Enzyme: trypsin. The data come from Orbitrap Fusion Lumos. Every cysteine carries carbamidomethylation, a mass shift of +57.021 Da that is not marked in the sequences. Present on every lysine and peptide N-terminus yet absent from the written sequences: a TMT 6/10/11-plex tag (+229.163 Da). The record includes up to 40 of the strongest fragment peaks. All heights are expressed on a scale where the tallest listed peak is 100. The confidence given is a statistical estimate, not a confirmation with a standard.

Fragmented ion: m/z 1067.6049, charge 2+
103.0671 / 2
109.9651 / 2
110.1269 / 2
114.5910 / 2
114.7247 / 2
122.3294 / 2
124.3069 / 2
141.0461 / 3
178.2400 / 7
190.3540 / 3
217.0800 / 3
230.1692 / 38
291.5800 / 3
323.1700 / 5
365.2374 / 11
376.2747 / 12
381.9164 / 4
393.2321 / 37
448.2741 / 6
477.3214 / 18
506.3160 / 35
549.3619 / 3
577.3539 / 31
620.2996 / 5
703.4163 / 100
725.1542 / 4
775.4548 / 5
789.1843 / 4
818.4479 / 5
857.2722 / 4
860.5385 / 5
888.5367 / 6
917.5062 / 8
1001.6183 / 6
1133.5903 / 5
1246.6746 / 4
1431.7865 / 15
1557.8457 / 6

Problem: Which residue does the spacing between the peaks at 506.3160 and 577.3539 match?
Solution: gap=71.0379; residue=alanine (A); residue mass=71.0371

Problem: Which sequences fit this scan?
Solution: YIAPTILTDVDPETK, 99%

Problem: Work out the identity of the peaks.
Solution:
y1+ +K	376.2747
y2+ +T	477.3214
y4+ +PE	703.4163
y5+ +D	818.4479
y6+ +V	917.5062
y8+ +TD	1133.5903
y9+ +L	1246.6746
y12+ +PTI	1557.8457
b1+ +Y	393.2321
b2+ +I	506.3160
b3+ +A	577.3539
b5+ +PT	775.4548
b6+ +I	888.5367
b7+ +L	1001.6183
b11+	1431.7865
a1+	365.2374
a3+	549.3619
a6+	860.5385
TD internal	217.0800
cleaved tag	230.1692

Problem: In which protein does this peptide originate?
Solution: Aldehyde dehydrogenase (ALDH3A2, A0ABI7XY13), residues 312 to 326.

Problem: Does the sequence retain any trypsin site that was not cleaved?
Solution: No missed cleavages.

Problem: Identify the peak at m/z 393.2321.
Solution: m/z 393.2321 represents b1+, namely the first residue (Y), charge 1+.